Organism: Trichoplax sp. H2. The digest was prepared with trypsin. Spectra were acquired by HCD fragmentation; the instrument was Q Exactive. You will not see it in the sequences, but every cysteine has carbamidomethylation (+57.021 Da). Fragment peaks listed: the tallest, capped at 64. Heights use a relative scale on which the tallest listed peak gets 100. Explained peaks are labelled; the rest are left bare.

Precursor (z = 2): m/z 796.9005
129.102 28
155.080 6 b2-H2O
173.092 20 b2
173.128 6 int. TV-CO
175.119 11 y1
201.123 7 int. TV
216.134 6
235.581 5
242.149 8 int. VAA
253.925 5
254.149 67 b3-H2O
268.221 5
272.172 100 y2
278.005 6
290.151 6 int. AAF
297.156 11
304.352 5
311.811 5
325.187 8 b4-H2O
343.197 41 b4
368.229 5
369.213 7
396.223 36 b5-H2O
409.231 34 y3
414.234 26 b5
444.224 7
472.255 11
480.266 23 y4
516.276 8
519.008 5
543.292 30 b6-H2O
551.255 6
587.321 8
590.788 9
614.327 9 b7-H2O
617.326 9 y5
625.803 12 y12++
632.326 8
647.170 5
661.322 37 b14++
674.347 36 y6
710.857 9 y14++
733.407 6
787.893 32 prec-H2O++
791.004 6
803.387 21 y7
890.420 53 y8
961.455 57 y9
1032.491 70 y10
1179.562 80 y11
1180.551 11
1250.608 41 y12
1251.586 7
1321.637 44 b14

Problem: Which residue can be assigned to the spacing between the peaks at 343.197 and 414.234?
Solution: The gap is 71.037, which matches alanine (A), residue mass 71.037.

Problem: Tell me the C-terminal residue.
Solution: Arginine, symbol R.

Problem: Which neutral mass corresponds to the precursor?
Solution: 1591.786 Da, obtained as 2 × (m/z − 1.00728).

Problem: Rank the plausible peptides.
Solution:
* ATVAAFAASEGHAHPR [99%]

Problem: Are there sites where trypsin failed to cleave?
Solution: None were missed.

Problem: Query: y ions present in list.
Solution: y1, y2, y3, y4, y5, y6, y7, y8, y9, y10, y11, y12 and y14.

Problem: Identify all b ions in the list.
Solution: b2, b4, b5 and b14.

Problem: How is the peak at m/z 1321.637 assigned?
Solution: m/z 1321.637: b14, the first 14 residues (ATVAAFAASEGHAH), charge 1+.